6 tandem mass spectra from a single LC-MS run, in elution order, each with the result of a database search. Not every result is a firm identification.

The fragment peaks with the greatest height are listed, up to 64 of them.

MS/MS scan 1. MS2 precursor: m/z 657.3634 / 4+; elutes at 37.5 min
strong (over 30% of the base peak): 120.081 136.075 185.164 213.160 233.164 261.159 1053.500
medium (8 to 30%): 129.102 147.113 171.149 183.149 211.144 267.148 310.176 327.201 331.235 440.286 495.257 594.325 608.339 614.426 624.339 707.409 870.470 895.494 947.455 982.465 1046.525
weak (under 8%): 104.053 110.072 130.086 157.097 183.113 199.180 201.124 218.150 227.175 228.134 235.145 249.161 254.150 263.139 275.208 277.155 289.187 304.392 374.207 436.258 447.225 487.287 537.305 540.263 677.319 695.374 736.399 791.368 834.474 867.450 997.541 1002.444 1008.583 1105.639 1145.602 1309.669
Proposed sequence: VIISAPPKDSVPIYVVGVNHTEYK via the M+1 peak
Assignment confidence: highly likely, 90%
Theoretical neutral mass: 2624.4214 Da; Residues the ladder does not order: V1-I2, I3-S10, V11-Y14, G17-V18, T21-E22
Explained peaks: y1+ (147.113) | y2+ (310.176) | y4+ (540.263) | y5+ (677.319) | y6+ (791.368) | y8+ (947.455) | y9+ (1046.525) | y10+ (1145.602) | b2+ (213.160) | b10+ (1008.583) | y1-H2O+ (129.102) | y1-NH3+ (130.086) | a2+ (185.164) | int PIY (374.207) | int PPKDSV (624.339) | imm. H (110.072) | imm. Y (136.075)

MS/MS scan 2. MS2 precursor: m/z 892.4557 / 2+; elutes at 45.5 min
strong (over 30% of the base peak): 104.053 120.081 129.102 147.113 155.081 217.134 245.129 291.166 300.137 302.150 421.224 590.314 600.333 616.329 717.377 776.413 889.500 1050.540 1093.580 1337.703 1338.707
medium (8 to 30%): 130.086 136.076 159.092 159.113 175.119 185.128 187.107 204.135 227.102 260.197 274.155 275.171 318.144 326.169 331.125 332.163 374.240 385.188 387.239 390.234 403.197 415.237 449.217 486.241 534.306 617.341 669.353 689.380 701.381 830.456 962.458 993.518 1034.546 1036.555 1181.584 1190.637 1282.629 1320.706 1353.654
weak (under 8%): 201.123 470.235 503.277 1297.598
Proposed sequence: VSMLATMGYITPEVSGK
Assignment confidence: highly likely, 85%
Theoretical neutral mass: 1782.8896 Da; Residues the ladder does not order: V1-S2, P12-E13
Explained peaks: y1+ (147.113) | y2+ (204.135) | y3+ (291.166) | y4+ (390.234) | y6+ (616.329) | y7+ (717.377) | y8+ (830.456) | y9+ (993.518) | y10+ (1050.540) | y11+ (1181.584) | y12+ (1282.629) | y13+ (1353.654) | b2+ (187.107) | b3+ (318.144) | y1-H2O+ (129.102) | y1-NH3+ (130.086) | b3-H2O+ (300.137) | a2+ (159.113) | int PEV (326.169) | int SML (332.163) | int SMLA (403.197) | imm. M (104.053) | imm. Y (136.076)

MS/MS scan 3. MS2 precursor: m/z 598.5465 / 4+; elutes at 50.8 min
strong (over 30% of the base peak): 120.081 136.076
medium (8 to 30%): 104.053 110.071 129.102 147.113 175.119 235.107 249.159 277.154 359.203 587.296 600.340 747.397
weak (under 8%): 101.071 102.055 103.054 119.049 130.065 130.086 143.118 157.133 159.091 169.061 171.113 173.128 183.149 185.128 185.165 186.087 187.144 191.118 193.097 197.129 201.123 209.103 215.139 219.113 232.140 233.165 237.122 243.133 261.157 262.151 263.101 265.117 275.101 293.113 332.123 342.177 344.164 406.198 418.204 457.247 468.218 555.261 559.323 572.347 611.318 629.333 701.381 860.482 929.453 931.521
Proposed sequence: YLEYEFFATSAHAISTSLPSR via the M+1 peak
Assignment confidence: highly likely, 90%
Theoretical neutral mass: 2389.1590 Da; Residues the ladder does not order: Y1-L2, Y4-H12, S15-T16, S17-L18
Explained peaks: y1+ (175.119) | y2+ (262.151) | y3+ (359.203) | y5+ (559.323) | y7+ (747.397) | y8+ (860.482) | y9+ (931.521) | b2+ (277.154) | b3+ (406.198) | y3-NH3+ (342.177) | a2+ (249.159) | int AI-CO (157.133) | int IS-CO (173.128) | int AI (185.128) | int FA-CO (191.118) | int IS (201.123) | int AH (209.103) | int LE-CO (215.139) | int FA (219.113) | int LE (243.133) | int EY-CO (265.117) | int EY-H2O (275.101) | int EY (293.113) | imm. E (102.055) | imm. H (110.071) | imm. F (120.081) | imm. Y (136.076)

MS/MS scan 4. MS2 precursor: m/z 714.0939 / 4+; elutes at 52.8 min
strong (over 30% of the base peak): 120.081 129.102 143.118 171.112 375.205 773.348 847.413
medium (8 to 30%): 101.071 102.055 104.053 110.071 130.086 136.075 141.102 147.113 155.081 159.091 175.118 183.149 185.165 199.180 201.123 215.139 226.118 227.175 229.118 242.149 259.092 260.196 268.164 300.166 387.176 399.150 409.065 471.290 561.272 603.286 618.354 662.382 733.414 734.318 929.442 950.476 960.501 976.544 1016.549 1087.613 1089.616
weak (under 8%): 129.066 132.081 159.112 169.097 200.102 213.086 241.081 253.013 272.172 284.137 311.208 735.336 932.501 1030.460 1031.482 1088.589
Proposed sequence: RPAYDMLIQAMGGSMSITGVPDGEPMK via the M+1 peak
Assignment confidence: highly likely, 90%
Theoretical neutral mass: 2851.3377 Da; Residues the ladder does not order: R1-D5, Q9-T18, G19-V20, P21-D22, G23-E24, P25-M26
Explained peaks: y1+ (147.113) | y3+ (375.205) | y5+ (561.272) | y7+ (773.348) | y7++ (387.176) | y9+ (929.442) | b5+ (603.286) | b6+ (734.318) | b7+ (847.413) | b8+ (960.501) | y1-H2O+ (129.102) | y1-NH3+ (130.086) | b20-H2O++ (1031.482) | a8+ (932.501) | int PDGE (399.150) | imm. Q (101.071) | imm. E (102.055) | imm. M (104.053) | imm. Y (136.075)

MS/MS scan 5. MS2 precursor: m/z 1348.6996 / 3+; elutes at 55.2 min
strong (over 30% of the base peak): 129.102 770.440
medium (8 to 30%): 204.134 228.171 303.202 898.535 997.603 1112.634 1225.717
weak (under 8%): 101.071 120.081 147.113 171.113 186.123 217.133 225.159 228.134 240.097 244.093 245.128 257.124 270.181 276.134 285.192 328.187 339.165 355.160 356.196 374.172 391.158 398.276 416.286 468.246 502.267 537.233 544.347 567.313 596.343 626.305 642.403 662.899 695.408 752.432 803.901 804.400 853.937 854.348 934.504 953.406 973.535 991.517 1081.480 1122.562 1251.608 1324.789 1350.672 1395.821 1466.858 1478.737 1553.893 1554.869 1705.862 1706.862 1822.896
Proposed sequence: LGVKPFEYGMEVQQVFQDGSTFSAAVLDVKPEQLVGK via the M+3 peak
Assignment confidence: more likely than not, 80%
Runners-up: LGVKPFEYGMEVQQVFQ(+0.98)DGSTFSAAVLDVKPEQLVGK via the M+2 peak [less likely, 10%]
The 1 Da shift has two readings: isotope or deamidation.
Explained peaks for the leading candidate: y1+ (147.113) | y2+ (204.134) | y3+ (303.202) | y4+ (416.286) | y5+ (544.347) | y7+ (770.440) | y8+ (898.535) | y9+ (997.603) | y10+ (1112.634) | y11+ (1225.717) | y12+ (1324.789) | y12++ (662.899) | y13+ (1395.821) | y14+ (1466.858) | y15+ (1553.893) | y19++ (973.535) | b2+ (171.113) | b3+ (270.181) | b4+ (398.276) | b6+ (642.403) | b8+ (934.504) | b9+ (991.517) | b10+ (1122.562) | b11+ (1251.608) | b11++ (626.305) | b12+ (1350.672) | b13+ (1478.737) | b14++ (803.901) | b15+ (1705.862) | y1-H2O+ (129.102) | y2-H2O+ (186.123) | y3-H2O+ (285.192) | y7-H2O+ (752.432) | int PF-CO (217.133) | int VQ (228.134) | int VK (228.171) | int QD (244.093) | int PF (245.128) | int QQ (257.124) | int FQ (276.134) | int VLD (328.187) | int PEQ (355.160) | int VQQ (356.196) | int PFE (374.172) | int PEQL (468.246) | int KPFE (502.267) | int PFEY (537.233) | int PEQLV (567.313) | imm. Q (101.071) | imm. F (120.081) | b14++ M+1 (804.400) | b15+ M+1 (1706.862)

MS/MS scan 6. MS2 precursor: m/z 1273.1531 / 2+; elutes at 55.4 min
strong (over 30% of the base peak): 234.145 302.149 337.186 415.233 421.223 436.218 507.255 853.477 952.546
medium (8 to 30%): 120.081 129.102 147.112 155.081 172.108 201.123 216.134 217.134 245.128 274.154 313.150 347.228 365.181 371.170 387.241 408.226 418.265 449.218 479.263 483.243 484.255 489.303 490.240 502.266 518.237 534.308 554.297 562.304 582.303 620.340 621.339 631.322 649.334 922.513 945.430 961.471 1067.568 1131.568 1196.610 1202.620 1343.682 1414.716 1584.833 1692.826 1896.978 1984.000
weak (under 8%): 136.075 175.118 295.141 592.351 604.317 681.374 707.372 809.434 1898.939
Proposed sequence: FPGM(+15.99)LSPSKGIAFEDVPN(-17.03)GLAALSK
Assignment confidence: more likely than not, 65%
Explained peaks: y1+ (147.112) | y2+ (234.145) | y3+ (347.228) | y4+ (418.265) | y5+ (489.303) | y9+ (853.477) | y10+ (952.546) | y11+ (1067.568) | y12+ (1196.610) | y13+ (1343.682) | y14+ (1414.716) | y16+ (1584.833) | b2+ (245.128) | b3+ (302.149) | b9+ (961.471) | b12+ (1202.620) | b16+ (1692.826) | y1-H2O+ (129.102) | y2-H2O+ (216.134) | a2+ (217.134) | a3+ (274.154) | int PG (155.081) | int LS (201.123) | int PN(-17.03)GL (365.181) | int PN(-17.03)GLA (436.218) | int PN(-17.03)GLAA (507.255) | imm. F (120.081)

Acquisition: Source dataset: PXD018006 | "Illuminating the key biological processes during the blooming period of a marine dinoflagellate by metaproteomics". The specimen is from Prorocentrum donghaiense. Sample details: material: cells (field phytoplankton); setting: coastal sea, dinoflagellate bloom area; extract: tryptic peptides, high-pH reversed-phase fraction. Proteolysis: trypsin. Measured on Q Exactive HF (HCD).